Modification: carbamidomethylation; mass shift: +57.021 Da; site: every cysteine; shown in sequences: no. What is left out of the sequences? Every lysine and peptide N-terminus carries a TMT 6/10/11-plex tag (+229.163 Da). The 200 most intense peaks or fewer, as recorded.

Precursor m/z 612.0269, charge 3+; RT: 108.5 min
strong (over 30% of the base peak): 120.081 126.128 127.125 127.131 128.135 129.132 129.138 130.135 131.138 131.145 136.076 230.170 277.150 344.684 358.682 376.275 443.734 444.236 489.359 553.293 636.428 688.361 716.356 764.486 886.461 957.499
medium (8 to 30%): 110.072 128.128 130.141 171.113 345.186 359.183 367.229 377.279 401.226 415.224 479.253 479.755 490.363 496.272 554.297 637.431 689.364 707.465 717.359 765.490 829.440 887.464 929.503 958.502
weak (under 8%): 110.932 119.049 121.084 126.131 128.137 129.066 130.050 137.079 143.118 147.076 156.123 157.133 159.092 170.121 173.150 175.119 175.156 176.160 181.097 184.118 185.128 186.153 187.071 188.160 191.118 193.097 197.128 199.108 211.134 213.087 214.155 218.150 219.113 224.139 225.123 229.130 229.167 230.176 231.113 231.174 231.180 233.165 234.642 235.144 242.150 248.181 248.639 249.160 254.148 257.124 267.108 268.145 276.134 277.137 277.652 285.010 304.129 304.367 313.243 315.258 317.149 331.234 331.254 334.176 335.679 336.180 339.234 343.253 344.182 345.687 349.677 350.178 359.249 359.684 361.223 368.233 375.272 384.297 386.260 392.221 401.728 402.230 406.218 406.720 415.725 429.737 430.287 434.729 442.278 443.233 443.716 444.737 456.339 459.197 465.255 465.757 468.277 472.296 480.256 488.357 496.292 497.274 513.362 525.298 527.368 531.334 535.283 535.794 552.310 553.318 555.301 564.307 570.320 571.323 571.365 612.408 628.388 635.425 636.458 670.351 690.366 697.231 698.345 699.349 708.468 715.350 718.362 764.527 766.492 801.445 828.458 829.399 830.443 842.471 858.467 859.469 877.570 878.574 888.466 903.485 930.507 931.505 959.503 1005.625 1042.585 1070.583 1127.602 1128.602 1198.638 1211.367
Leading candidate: HEGYLGAIGAFLK
Est. probability: 0.99
Modified residues: only the fixed ones | Molecular formula: C81[13C]8H138N18[15N]2O21 | Intensity explained: 85% | Bonds covered: 12 of 12 | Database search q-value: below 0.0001 | Organism: Homo sapiens | Measured neutral mass: 1833.059 Da | Stretches of unproven order: none
Ion assignments: 376.275 [y_1] | 716.356 [b_4] | 443.734 [b_6++] | 489.359 [y_2] | 126.128 [reporter ion] | 120.081 [immonium F] | 553.293 [b_3] | 230.170 [cleaved tag] | 136.076 [immonium Y] | 886.461 [b_6] | 764.486 [y_5] | 129.132 [reporter ion] | 636.428 [y_3] | 127.131 [reporter ion] | 688.361 [a_4] | 128.135 [reporter ion] | 131.138 [reporter ion] | 358.682 [b_4++] | 957.499 [b_7] | 131.145 [reporter ion] | 130.135 [reporter ion] | 444.236 [b_6++ isotope] | 277.150 [b_3++] | 129.138 [reporter ion] | 127.125 [reporter ion] | 128.128 [reporter ion] | 367.229 [b_1] | 717.359 [b_4 isotope] | 496.272 [b_2] | 130.141 [reporter ion] | 887.464 [b_6 isotope] | 415.224 [b_5++] | 479.253 [b_7++] | 929.503 [a_7] | 765.490 [y_5 isotope] | 829.440 [b_5] | 707.465 [y_4] | 958.502 [b_7 isotope] | 171.113 [int LG] | 359.183 [b_4++ isotope] | 490.363 [y_2 isotope] | 377.279 [y_1 isotope] | 689.364 [a_4 isotope] | 110.072 [immonium H] | 554.297 [b_3 isotope] | 637.431 [y_3 isotope] | 479.755 [b_7++ isotope] | 248.639 [b_2++] | 242.150 [int LGA] | 830.443 [b_5 isotope] | 191.118 [int AF-CO] | 339.234 [a_1] | 930.507 [a_7 isotope] | 801.445 [a_5] | 276.134 [int GAF] | 444.737 [b_6++ 2nd isotope] | 277.652 [b_3++ isotope] | 231.174 [cleaved tag isotope] | 415.725 [b_5++ isotope] | 434.729 [b_6-H2O++] | 368.233 [b_1 isotope] | 349.677 [b_4-H2O++] | 698.345 [b_4-H2O] | 877.570 [y_6] | 708.468 [y_4 isotope] | 959.503 [b_7 2nd isotope] | 121.084 [immonium F isotope] | 157.133 [int AI-CO] | 497.274 [b_2 isotope] | 406.218 [b_5-H2O++] | 468.277 [a_2] | 129.066 [int GA] | 137.079 [immonium Y isotope] | 888.466 [b_6 2nd isotope] | 718.362 [b_4 2nd isotope] | 359.249 [y_1-NH3] | 143.118 [int LG-CO] | 185.128 [int AI] | 858.467 [a_6] | 187.071 [int EG] | 766.492 [y_5 2nd isotope] | 1070.583 [b_8] | 268.145 [b_3-H2O++] | 1127.602 [b_9] | 555.301 [b_3 2nd isotope] | 219.113 [int AF] | 126.131 [reporter ion] | 535.794 [b_8++] | 350.178 [b_4-H2O++ isotope] | 334.176 [int GYL] | 535.283 [b_3-H2O] | 1042.585 [a_8] | 128.137 [reporter ion] | 406.720 [b_5-H2O++ isotope] | 184.118 [b_1++] | 1005.625 [y_8] | 1128.602 [b_9 isotope] | 1198.638 [b_10] | 878.574 [y_6 isotope] | 699.349 [b_4-H2O isotope] | 931.505 [a_7 2nd isotope] | 359.684 [b_4++ 2nd isotope] | 690.366 [a_4 2nd isotope] | 859.469 [a_6 isotope] | 277.137 [int GAF isotope] | 480.256 [b_7++ 2nd isotope] | 564.307 [b_9++] | 525.298 [a_3]

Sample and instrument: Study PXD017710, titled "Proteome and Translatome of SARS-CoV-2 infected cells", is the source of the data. Organism(s): Homo sapiens. Human cells were infected with SARS-CoV-2 and their proteome and translatome were profiled at 2, 6, 10 and 24 hours after infection. Samples were multiplexed with TMT labelling, with a bridge channel of control sample, and the pooled multiplex was fractionated by high-pH reversed-phase chromatography. Peptides were generated by digestion with trypsin. MS/MS on Q Exactive HF, fragmentation by HCD.